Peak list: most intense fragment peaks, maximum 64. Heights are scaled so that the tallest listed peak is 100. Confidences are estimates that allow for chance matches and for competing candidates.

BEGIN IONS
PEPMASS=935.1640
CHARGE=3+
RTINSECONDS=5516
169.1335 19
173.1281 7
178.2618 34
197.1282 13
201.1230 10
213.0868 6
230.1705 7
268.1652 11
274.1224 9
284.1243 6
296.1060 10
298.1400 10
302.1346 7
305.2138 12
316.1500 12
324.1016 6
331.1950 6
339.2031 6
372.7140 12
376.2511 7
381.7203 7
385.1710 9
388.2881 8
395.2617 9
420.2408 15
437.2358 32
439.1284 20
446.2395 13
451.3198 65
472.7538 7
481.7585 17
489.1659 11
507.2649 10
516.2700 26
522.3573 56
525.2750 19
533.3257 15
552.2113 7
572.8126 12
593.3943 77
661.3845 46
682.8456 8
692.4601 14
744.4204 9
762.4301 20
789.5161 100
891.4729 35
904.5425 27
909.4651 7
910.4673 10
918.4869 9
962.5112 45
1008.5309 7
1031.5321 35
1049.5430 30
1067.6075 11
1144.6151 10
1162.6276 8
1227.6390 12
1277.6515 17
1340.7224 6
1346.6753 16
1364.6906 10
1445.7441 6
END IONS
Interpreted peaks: 451.32 -> y1 +K(+304.21) | 522.36 -> y2 +A | 593.39 -> y3 +A | 692.46 -> y4 +V | 789.52 -> y5 +P | 395.26 -> y5++ | 904.54 -> y6 +D | 1067.61 -> y7 +Y | 1227.64 -> y8 +C(+57.02) | 1340.72 -> y9 +L | 420.24 -> b1 +(+304.21)-D | 533.33 -> b2 +L | 661.38 -> b3 +Q | 762.43 -> b4 +T | 891.47 -> b5 +E | 962.51 -> b6 +A | 1049.54 -> b7 +S | 1162.63 -> b8 +L | 1277.65 -> b9 +D | 1364.69 -> b10 +S | 744.42 -> b4-H2O | 1031.53 -> b7-H2O | 1144.62 -> b8-H2O | 1346.68 -> b10-H2O | 1445.74 -> b11-H2O | 169.13 -> internal-PV-CO | 173.13 -> internal-SL-CO | 197.13 -> internal-PV | 201.12 -> internal-SL | 213.09 -> internal-DP | 268.17 -> internal-PVA | 274.12 -> internal-LC(+57.02) | 284.12 -> internal-TEA-H2O | 296.11 -> internal-C(+57.02)Y-CO | 298.14 -> internal-SLD-H2O | 302.13 -> internal-TEA | 316.15 -> internal-SLD | 324.10 -> internal-C(+57.02)Y | 339.20 -> internal-PVAA | 439.13 -> internal-C(+57.02)YD | 552.21 -> internal-LC(+57.02)YD | 305.21 -> cleaved tag
Possible peptides:
1) (+304.21)-DLQTEASLDSVLC(+57.02)YDPVAAK(+304.21) - 0.99
PTMs: a TMTpro tag on the N-terminus, carbamidomethylation on C13 and a TMTpro tag on K20
Formula: C110[13C]14H201N25[15N]4O41S
Calculated monoisotopic mass: 2802.4607 Da
Backbone bonds with an ion: 19 of 19
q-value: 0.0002
Protein match: Kelch-like protein 41 (Klhl41, A2AUC9)
Location: 407-426
Species: Mus musculus
Measured neutral mass: 2802.470 Da
Order not shown by the fragments: none

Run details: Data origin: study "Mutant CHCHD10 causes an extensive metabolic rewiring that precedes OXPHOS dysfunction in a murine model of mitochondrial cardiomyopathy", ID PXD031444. The sample was prepared from Mus musculus. Sample details: material: heart. Proteolysis: trypsin. Which instrument and fragmentation? Orbitrap Fusion Lumos and HCD.